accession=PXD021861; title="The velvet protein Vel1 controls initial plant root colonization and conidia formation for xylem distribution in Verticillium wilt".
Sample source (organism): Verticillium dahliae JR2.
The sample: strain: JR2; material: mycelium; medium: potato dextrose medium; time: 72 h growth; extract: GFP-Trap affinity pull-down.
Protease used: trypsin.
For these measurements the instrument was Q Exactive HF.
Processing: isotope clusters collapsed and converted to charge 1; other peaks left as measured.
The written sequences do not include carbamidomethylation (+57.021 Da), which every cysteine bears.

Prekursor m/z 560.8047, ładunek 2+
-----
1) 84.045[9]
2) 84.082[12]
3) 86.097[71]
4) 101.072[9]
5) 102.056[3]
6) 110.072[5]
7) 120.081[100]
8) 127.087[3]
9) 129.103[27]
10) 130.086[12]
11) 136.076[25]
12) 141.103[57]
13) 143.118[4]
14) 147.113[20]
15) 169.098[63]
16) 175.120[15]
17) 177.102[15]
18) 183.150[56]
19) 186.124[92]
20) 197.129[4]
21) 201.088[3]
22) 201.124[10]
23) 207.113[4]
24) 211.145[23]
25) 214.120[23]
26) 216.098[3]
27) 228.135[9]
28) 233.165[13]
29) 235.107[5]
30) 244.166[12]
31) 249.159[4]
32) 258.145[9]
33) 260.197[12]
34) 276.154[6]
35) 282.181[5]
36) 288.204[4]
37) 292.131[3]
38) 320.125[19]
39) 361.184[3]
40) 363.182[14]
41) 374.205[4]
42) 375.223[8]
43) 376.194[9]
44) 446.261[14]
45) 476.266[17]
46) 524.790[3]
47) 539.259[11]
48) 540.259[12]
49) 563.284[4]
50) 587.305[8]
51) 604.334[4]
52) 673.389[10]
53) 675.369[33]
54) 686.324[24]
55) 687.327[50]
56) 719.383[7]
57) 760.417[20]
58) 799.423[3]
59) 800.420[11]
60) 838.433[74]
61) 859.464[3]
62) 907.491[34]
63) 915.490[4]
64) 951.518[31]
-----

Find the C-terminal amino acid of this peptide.
K, lysine.

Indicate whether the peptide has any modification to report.
The answer is no.

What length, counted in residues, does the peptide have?
Residue count: 11.

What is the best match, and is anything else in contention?
NVFSGAVADLK
Confidence: 99%

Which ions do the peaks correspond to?
147.11 [y1 +K], 260.20 [y2 +L], 375.22 [y3 +D], 446.26 [y4 +A], 673.39 [y7 +GAV], 760.42 [y8 +S], 907.49 [y9 +F], 214.12 [b2 +NV], 361.18 [b3 +F], 129.10 [y1-H2O], 130.09 [y1-NH3], 186.12 [a2], 216.10 [internal SGA], 228.14 [internal GAV], 292.13 [internal FSG], 84.08 [imm(K-NH3)], 86.10 [imm(L/I)], 120.08 [imm(F)]

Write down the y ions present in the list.
y1, y2, y3, y4, y7, y8 and y9.

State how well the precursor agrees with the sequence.
The theoretical m/z is 560.8035, which gives an error of +2.2 ppm.

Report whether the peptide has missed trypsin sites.
No.

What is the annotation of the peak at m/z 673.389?
The peak at m/z 673.389 comes from y7, that is, the last 7 residues (GAVADLK), charge 1+.